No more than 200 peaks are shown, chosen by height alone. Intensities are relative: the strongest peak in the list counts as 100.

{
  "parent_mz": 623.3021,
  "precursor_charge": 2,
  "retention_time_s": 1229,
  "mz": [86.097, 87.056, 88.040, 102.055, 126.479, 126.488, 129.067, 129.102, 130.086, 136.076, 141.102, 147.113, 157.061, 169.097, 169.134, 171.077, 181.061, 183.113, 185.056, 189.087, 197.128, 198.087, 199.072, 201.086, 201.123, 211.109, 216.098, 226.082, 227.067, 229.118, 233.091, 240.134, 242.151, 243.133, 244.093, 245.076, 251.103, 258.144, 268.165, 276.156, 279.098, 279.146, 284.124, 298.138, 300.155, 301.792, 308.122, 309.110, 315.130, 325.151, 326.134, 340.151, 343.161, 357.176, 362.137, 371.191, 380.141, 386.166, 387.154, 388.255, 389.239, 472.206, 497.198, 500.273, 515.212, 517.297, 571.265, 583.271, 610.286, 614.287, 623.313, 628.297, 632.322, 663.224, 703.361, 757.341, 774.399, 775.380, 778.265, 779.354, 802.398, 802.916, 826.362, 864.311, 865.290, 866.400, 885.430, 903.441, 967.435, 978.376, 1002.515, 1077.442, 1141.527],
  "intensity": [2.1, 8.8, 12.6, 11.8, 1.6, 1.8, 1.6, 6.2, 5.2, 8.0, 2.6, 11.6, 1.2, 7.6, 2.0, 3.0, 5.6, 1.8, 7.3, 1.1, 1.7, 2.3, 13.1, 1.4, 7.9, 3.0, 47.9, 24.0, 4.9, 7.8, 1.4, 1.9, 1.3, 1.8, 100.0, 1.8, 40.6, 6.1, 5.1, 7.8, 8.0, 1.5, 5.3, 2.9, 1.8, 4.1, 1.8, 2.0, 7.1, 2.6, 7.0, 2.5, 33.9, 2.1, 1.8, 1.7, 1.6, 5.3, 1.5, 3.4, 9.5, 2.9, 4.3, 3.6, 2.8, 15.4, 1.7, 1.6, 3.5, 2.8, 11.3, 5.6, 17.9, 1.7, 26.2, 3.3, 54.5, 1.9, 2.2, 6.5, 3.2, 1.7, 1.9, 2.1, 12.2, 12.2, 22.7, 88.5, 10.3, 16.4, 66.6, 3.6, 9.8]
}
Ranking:
1. NEVEAADQLEK (0.99)
Elemental formula: C51H84N14O22; Monoisotopic mass: 1244.5885 Da; Intensity explained: 70%; Bonds covered: 9 of 10; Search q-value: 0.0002; Species: Sordaria macrospora; Neutral mass: 1244.590 Da
Ions assigned:
mz,ion
86.10,Imm-L/I
87.06,a1
88.04,Imm-D
102.06,Imm-E
129.10,y1-H2O
130.09,y1-NH3
147.11,y1
201.09,internal EA
201.12,internal EV-CO
211.11,internal EV-H2O
216.10,a2
226.08,b2-H2O
227.07,b2-NH3
229.12,internal EV
242.15,internal QL
243.13,internal LE
244.09,b2
258.14,y2-H2O
276.16,y2
300.16,internal VEA
315.13,internal ADQ
325.15,b3-H2O
326.13,b3-NH3
343.16,b3
357.18,internal DQL
371.19,internal QLE
386.17,internal AADQ
387.15,internal EAAD
389.24,y3
472.21,b4
500.27,y4-NH3
517.30,y4
632.32,y5
703.36,y6
774.40,y7
885.43,y8-H2O
903.44,y8
1002.52,y9

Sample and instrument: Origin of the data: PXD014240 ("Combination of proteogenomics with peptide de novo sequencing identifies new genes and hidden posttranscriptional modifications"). Material from Sordaria macrospora was analysed. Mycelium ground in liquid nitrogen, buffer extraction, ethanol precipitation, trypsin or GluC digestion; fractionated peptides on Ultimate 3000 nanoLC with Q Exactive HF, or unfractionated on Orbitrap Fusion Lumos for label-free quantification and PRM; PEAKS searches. Conditions of this sample: strain: R19027 (wild type); genotype: wild type; genome: PRJNA391581; material: mycelium; time: 7 days; medium: BMM liquid medium; method: trypsin digestion, pH 8. The peptides come from proteins digested with trypsin.